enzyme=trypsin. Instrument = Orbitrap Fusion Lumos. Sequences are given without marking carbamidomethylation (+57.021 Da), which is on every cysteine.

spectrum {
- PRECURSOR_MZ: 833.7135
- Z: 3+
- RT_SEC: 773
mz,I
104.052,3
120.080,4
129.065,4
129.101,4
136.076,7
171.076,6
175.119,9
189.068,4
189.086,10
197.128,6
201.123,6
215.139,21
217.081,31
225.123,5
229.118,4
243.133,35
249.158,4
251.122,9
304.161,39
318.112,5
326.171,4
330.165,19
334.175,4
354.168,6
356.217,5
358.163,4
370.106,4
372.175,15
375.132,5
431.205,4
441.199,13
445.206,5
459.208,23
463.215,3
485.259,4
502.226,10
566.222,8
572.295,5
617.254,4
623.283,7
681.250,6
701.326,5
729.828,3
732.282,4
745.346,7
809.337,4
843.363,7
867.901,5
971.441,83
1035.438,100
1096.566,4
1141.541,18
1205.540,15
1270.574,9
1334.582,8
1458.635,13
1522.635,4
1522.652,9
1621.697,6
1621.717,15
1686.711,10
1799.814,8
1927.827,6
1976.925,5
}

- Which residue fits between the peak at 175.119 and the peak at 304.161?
  The gap equals 129.042 and corresponds to glutamate (E), which has a residue mass of 129.043.

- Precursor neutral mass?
  Subtract 1.00728 from the m/z and multiply the result by 3: 2498.119 Da.

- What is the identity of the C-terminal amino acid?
  It is arginine (R).

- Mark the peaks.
    175.119 y(1)
  304.161 y(2)
  566.222 y(4)
  681.250 y(5)
  809.337 y(6)
  1035.438 y(8)
  1205.540 y(10)
  1334.582 y(11)
  1522.652 y(13)
  843.363 y(14)(2+)
  1927.827 y(16)
  217.081 b(2)
  330.165 b(3)
  459.208 b(4)
  572.295 b(5)
  701.326 b(6)
  502.226 y(4)-CH4SO
  617.254 y(5)-CH4SO
  745.346 y(6)-CH4SO
  971.441 y(8)-CH4SO
  1141.541 y(10)-CH4SO
  1621.717 y(14)-CH4SO
  1976.925 y(17)-CH4SO
  441.199 b(4)-H2O
  189.086 a(2)
  189.068 GM internal
  201.123 DI-CO internal
  215.139 IE-CO internal
  225.123 IE-H2O internal
  229.118 DI internal
  243.133 IE internal
  318.112 GME internal
  334.175 IYG internal
  354.168 ELE-H2O internal
  356.217 IEL internal
  358.163 DIE internal
  372.175 ELE internal
  375.132 GMEG internal
  463.215 EIYG internal
  485.259 IELE internal
  732.282 PEKDM(ox)D internal
  104.052 Imm-M
  136.076 Imm-Y

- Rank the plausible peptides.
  {"TDIELEIYGMEGIPEKDM(ox)DER": 0.99}

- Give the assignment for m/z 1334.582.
  m/z 1334.582 = y(11); the last 11 residues (EGIPEKDMDER), charge 1+.